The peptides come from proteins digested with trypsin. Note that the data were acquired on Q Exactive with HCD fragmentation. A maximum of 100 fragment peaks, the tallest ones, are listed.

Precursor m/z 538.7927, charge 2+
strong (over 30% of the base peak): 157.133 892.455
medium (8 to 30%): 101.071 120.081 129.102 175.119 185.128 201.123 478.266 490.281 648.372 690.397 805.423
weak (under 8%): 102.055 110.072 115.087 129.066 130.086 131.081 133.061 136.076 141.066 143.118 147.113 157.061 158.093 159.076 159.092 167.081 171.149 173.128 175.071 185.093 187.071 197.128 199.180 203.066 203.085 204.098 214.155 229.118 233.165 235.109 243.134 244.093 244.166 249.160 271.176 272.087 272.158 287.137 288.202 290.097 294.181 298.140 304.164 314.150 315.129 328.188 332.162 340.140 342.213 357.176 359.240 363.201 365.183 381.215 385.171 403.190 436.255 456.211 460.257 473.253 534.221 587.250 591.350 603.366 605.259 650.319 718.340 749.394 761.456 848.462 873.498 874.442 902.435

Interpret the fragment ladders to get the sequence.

Precursor m/z 538.7927, charge 2+, neutral mass 1075.571 Da.

Series: y; read from: C-terminus; start: water plus a proton (19.018):
y1 175.119: +156.101 = R
y2 288.202: +113.083 = L/I
y3 359.240: +71.038 = A
y4 490.281: +131.041 = M
y5 603.366: +113.085 = L/I
y6 690.397: +87.031 = S
y7 805.423: +115.026 = D
y8 892.455: +87.032 = S
Last y ion to MH+: 184.12 = a gap (could be A + L/I, in either order)

b ions in order from the N-terminus, measured from a proton (1.007):
b2 185.128: +184.121 = a gap (could be A + L/I, in either order)
b3 272.158: +87.030 = S
b 718.340: +446.182 = an unassigned stretch
Delta (MH+ - H2O - last b): 340.23 = an unassigned stretch

Together the steps give [184.121 Da]SDSLMALR, with each open stretch written as its mass. Each L may be isoleucine.

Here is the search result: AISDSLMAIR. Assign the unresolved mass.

184.121: AI, 184.121 by calculation
The peptide's calculated mass is 1075.570 Da.

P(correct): 99%
What each peak is:
* 157.133 = a2
* 158.093 = y1-NH3
* 173.128 = internal-IS-CO
* 175.071 = internal-SD-CO
* 175.119 = y1
* 185.128 = b2
* 201.123 = internal-IS
* 203.066 = internal-SD
* 203.085 = internal-MA
* 244.166 = a3
* 271.176 = y2-NH3
* 272.087 = internal-SDS-H2O
* 272.158 = b3
* 288.202 = y2
* 290.097 = internal-SDS
* 332.162 = internal-SLM
* 342.213 = y3-NH3
* 359.240 = y3
* 456.211 = b5-H2O
* 473.253 = y4-NH3
* 490.281 = y4
* 603.366 = y5
* 690.397 = y6
* 718.340 = b7
* 805.423 = y7
* 874.442 = y8-H2O
* 892.455 = y8